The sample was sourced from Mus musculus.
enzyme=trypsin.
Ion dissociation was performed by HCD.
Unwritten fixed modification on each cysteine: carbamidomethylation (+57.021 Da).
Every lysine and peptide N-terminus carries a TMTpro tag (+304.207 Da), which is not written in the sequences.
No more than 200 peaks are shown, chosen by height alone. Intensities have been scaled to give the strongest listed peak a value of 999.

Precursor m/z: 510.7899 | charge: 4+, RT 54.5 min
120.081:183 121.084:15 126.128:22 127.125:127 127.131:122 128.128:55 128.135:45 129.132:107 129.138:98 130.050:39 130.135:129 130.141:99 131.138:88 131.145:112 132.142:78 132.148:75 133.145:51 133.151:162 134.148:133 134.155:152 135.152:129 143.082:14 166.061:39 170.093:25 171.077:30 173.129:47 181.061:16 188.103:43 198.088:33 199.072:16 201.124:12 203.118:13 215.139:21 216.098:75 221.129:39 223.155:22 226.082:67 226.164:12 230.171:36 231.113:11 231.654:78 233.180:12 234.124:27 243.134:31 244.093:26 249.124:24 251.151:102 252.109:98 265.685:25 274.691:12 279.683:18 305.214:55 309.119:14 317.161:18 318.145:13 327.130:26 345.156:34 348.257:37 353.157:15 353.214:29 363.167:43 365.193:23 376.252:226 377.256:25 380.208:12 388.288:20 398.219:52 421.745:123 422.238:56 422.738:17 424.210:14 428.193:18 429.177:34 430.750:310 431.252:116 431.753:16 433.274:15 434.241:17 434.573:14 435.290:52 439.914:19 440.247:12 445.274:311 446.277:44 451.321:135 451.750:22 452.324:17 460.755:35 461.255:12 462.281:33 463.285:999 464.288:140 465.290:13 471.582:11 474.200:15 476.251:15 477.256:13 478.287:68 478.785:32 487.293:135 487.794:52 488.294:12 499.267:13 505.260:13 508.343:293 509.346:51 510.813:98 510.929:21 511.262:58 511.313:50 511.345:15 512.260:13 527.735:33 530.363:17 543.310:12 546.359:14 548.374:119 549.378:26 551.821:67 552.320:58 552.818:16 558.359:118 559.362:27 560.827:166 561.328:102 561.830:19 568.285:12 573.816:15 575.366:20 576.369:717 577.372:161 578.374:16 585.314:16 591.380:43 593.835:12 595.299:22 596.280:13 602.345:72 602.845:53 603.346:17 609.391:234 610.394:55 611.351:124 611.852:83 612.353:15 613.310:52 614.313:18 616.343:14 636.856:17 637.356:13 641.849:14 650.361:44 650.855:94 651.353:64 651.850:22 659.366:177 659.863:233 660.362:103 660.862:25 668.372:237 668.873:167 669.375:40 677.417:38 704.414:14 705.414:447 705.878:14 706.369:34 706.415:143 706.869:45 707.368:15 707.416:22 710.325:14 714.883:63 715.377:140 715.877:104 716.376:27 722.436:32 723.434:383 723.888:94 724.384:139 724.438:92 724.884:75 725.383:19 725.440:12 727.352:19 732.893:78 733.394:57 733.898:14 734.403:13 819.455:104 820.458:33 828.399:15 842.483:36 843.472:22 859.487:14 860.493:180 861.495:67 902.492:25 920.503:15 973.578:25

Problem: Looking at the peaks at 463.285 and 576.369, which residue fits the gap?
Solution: Observed 113.084, residue mass 113.084, matched to leucine or isoleucine (L/I).

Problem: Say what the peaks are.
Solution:
451.32,y(1)+ +K
226.16,y(1)++
508.34,y(2)+ +G
609.39,y(3)+ +T
723.43,y(4)+ +N
860.49,y(5)+ +H
430.75,y(5)++
973.58,y(6)+ +I
487.29,y(6)++
560.83,y(7)++ +F
611.35,y(8)++ +T
668.37,y(9)++ +N
732.89,y(10)++ +E
376.25,b(1)+ +A
463.29,b(2)+ +S
576.37,b(3)+ +L
705.41,b(4)+ +E
819.46,b(5)+ +N
920.50,b(6)+ +T
659.37,b(9)++ +FIH
591.38,y(3)-H2O+
353.21,y(4)-H2O++
842.48,y(5)-H2O+
843.47,y(5)-NH3+
421.75,y(5)-H2O++
422.24,y(5)-NH3++
478.29,y(6)-H2O++
551.82,y(7)-H2O++
602.35,y(8)-H2O++
659.86,y(9)-NH3++
723.89,y(10)-H2O++
724.38,y(10)-NH3++
445.27,b(2)-H2O+
558.36,b(3)-H2O+
902.49,b(6)-H2O+
650.36,b(9)-H2O++
348.26,a(1)+
435.29,a(2)+
548.37,a(3)+
677.42,a(4)+
173.13,int. SL-CO
188.10,int. NT-CO
198.09,int. NT-H2O
201.12,int. SL
215.14,int. LE-CO
216.10,int. NT
221.13,int. TF-CO
223.16,int. IH-CO
226.08,int. EN-H2O
231.11,int. TF-H2O
243.13,int. LE
244.09,int. EN
249.12,int. TF
251.15,int. IH
252.11,int. HN
345.16,int. NTF-H2O
353.16,int. HNT
363.17,int. NTF
365.19,int. IHN
398.22,int. FIH
476.25,int. NTFI
499.27,int. TFIH
512.26,int. FIHN
120.08,immonium F
305.21,whole tag
126.13,reporter ion
127.13,reporter ion
127.13,reporter ion
128.13,reporter ion
128.14,reporter ion
129.13,reporter ion
129.14,reporter ion
130.14,reporter ion
130.14,reporter ion
131.14,reporter ion
131.15,reporter ion
132.14,reporter ion
132.15,reporter ion
133.15,reporter ion
133.15,reporter ion
134.15,reporter ion
134.16,reporter ion
135.15,reporter ion
121.08,immonium F isotope
377.26,b(1)+ isotope
422.74,y(5)-NH3++ isotope
431.25,y(5)++ isotope
431.75,y(5)++ 2nd isotope
446.28,b(2)-H2O+ isotope
452.32,y(1)+ isotope
464.29,b(2)+ isotope
465.29,b(2)+ 2nd isotope
478.79,y(6)-H2O++ isotope
487.79,y(6)++ isotope
488.29,y(6)++ 2nd isotope
509.35,y(2)+ isotope
549.38,a(3)+ isotope
552.32,y(7)-H2O++ isotope
552.82,y(7)-H2O++ 2nd isotope
559.36,b(3)-H2O+ isotope
561.33,y(7)++ isotope
561.83,y(7)++ 2nd isotope
577.37,b(3)+ isotope
578.37,b(3)+ 2nd isotope
602.85,y(8)-H2O++ isotope
603.35,y(8)-H2O++ 2nd isotope
610.39,y(3)+ isotope
611.85,y(8)++ isotope
612.35,y(8)++ 2nd isotope
660.36,y(9)-NH3++ isotope
660.86,y(9)-NH3++ 2nd isotope
668.87,y(9)++ isotope
669.38,y(9)++ 2nd isotope
706.42,b(4)+ isotope
707.42,b(4)+ 2nd isotope
724.44,y(4)+ isotope
724.88,y(10)-NH3++ isotope
725.38,y(10)-NH3++ 2nd isotope
725.44,y(4)+ 2nd isotope
733.39,y(10)++ isotope
733.90,y(10)++ 2nd isotope
734.40,y(10)++ 3rd isotope
820.46,b(5)+ isotope
861.50,y(5)+ isotope

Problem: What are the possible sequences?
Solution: ASLENTFIHNTGK
Conf.: 99%
Alternative assignments: nothing close

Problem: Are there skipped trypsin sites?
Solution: No missed sites.